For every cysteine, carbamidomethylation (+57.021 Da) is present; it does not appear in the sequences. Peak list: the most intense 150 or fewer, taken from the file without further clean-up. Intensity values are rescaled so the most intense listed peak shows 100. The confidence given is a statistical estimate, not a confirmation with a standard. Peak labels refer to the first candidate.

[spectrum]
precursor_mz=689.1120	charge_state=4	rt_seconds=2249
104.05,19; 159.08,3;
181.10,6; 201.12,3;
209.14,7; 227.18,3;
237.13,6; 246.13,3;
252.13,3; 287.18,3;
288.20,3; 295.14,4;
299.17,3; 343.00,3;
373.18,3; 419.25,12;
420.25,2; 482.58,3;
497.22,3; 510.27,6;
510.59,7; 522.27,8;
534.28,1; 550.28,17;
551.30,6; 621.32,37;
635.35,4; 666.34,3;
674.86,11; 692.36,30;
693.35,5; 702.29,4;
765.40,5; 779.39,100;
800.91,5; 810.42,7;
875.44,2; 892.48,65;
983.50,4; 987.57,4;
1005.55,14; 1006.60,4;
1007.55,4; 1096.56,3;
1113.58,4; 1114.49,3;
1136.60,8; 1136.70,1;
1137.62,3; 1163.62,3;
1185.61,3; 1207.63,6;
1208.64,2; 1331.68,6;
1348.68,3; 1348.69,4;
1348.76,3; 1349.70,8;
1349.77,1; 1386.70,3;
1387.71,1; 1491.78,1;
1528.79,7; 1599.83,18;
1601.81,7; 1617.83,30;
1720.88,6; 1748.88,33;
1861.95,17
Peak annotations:
m/z 104.05: immonium M
m/z 159.08: internal SA
m/z 209.14: a2
m/z 237.13: b2
m/z 288.20: y2
m/z 419.25: y3
m/z 420.25: y3 13C
m/z 482.58: b14+++
m/z 522.27: b5
m/z 550.28: y4
m/z 621.32: y5
m/z 635.35: b6
m/z 666.34: b13-NH3++
m/z 674.86: b13++
m/z 692.36: y6
m/z 693.35: y6 13C
m/z 765.40: b15-NH3++
m/z 779.39: y7
m/z 800.91: b16-NH3++
m/z 875.44: y8-NH3
m/z 892.48: y8
m/z 1005.55: y9
m/z 1136.60: y10
m/z 1163.62: b11
m/z 1207.63: y11
m/z 1208.64: y11 13C
m/z 1331.68: b13-NH3
m/z 1348.69: b13
m/z 1528.79: b15-H2O
m/z 1599.83: b16-H2O
m/z 1617.83: b16
m/z 1720.88: a17
m/z 1748.88: b17
m/z 1861.95: b18
Proposed sequence: HVGLDIKGQNTANPTAMILSAAMMLR
Assignment confidence: near certain
Other contenders: none in contention
Mods: none; Calculated mass: 2752.4186 Da; Intensity explained: 80%; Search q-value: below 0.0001; Observed mass: 2752.419 Da; Stretches of unproven order: H1-V2, G3-D5, K7-T11, A12-N13, L25-R26

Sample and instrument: Recorded for this sample: organism: Schwanniomyces etchellsii; strain: CECT 11406; material: yeast cells. Digestion enzyme: trypsin. Acquisition was done on TripleTOF 6600+.